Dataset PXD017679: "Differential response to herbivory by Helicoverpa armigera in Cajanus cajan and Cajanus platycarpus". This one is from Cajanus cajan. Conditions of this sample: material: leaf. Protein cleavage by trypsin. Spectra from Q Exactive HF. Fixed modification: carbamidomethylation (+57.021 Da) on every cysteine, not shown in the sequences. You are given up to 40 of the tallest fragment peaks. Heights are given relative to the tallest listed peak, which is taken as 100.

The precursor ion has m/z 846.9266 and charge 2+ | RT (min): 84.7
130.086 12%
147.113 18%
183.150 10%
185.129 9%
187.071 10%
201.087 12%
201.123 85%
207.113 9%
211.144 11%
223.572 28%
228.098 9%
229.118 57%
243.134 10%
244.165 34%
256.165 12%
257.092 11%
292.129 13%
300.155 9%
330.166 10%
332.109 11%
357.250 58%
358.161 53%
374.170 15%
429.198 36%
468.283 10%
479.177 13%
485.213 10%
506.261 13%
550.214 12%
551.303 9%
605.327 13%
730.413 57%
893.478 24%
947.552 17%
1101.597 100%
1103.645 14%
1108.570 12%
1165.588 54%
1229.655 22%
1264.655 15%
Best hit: DLEAVGSQYPFEPLK
Conf.: confident
Modified residues: none; Calculated mass: 1691.8407 Da; Mass error: -1.2 ppm; Intensity explained: 62%; Cleavages seen: 9 of 14; Species: Cajanus cajan; Observed mass: 1691.839 Da
Peak labels: 201.123 a2; 357.250 y3; 730.413 y6; 229.118 b2; 1165.588 y10; 358.161 b3; 429.198 b4; 893.478 y7; 147.113 y1; 374.170 int PFE; 1264.655 y11; 292.129 int QY; 130.086 y1-NH3; 201.087 int EA; 1108.570 y9; 211.144 int PL; 330.166 a3; 183.150 int PL-CO; 468.283 y4-H2O; 243.134 int LE; 300.155 int EAV